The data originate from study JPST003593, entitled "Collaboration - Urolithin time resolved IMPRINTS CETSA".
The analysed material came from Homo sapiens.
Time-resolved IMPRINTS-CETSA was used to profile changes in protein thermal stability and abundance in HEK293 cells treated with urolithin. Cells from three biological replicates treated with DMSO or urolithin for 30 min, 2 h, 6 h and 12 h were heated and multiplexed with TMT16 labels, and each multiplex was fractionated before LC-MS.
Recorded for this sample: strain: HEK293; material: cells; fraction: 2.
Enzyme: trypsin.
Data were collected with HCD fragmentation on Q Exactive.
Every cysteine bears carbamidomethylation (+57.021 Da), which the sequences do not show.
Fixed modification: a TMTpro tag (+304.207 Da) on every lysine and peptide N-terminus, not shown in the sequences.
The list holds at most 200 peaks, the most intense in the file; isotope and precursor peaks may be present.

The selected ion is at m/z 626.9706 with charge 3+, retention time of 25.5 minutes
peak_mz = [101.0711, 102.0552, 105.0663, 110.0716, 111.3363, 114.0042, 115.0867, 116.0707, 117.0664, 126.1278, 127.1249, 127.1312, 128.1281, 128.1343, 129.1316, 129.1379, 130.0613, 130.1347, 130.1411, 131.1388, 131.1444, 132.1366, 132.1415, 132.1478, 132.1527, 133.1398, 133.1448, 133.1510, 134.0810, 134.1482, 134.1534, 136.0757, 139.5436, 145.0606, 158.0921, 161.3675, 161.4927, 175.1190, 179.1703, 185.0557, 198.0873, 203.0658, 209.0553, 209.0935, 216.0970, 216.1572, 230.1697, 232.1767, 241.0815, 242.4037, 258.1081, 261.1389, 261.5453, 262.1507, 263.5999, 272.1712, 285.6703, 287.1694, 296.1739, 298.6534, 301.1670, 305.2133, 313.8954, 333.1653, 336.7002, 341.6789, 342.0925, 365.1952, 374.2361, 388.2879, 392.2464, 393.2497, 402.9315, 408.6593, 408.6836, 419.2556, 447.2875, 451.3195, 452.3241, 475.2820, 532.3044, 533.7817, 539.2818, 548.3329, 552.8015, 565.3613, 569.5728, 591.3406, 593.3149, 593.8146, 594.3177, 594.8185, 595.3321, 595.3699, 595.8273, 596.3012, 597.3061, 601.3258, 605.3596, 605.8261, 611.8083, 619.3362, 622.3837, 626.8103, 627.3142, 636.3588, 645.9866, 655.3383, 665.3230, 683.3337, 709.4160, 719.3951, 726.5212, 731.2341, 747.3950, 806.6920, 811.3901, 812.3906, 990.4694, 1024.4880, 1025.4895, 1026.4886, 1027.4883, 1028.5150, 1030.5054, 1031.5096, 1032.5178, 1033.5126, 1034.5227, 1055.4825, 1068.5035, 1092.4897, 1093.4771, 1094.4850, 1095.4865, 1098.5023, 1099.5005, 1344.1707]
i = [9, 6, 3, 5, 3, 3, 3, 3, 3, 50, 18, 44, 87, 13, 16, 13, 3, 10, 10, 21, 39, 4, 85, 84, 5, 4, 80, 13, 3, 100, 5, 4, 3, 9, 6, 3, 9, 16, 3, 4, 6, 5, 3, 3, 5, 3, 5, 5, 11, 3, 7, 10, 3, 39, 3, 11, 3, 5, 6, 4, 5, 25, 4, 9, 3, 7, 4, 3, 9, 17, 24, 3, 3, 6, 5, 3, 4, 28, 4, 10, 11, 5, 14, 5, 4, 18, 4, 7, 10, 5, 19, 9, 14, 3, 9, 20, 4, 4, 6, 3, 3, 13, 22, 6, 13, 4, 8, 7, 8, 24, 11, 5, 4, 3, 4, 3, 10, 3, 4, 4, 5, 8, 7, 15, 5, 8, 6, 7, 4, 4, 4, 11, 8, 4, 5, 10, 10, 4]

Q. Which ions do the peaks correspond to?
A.
134.1482 reporter ion
128.1281 reporter ion
132.1415 reporter ion
132.1478 reporter ion
133.1448 reporter ion
126.1278 reporter ion
127.1312 reporter ion
131.1444 reporter ion
451.3195 y1
305.2133 whole tag
683.3337 b4
392.2464 b1
622.3837 y3
131.1388 reporter ion
596.3012 b3
127.1249 reporter ion
565.3613 y2
129.1316 reporter ion
539.2818 b2
128.1343 reporter ion
129.1379 reporter ion
619.3362 b4-CH4SO
133.1510 reporter ion
532.3044 b3-CH4SO
709.4160 y4
130.1411 reporter ion
130.1347 reporter ion
811.3901 b5
475.2820 b2-CH4SO
101.0711 imm. Q
665.3230 b4-H2O
655.3383 a4
102.0552 imm. E
605.3596 y3-NH3
132.1527 reporter ion
134.1534 reporter ion
548.3329 y2-NH3
452.3241 y1 M+1
597.3061 b3 M+1
133.1398 reporter ion
1068.5035 y7
747.3950 b5-CH4SO
132.1366 reporter ion
812.3906 b5 M+1
393.2497 b1 M+1

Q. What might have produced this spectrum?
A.
* SM(ox)GSQEDDSGNK [99%]

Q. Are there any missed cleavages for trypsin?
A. It has none.

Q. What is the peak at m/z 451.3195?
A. The signal at m/z 451.3195 corresponds to y1, namely the last residue (K), charge 1+.

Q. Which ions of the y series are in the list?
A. y1, y2, y3, y4 and y7.

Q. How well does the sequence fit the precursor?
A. theoretical_mz=626.9713; error=-1.2 ppm.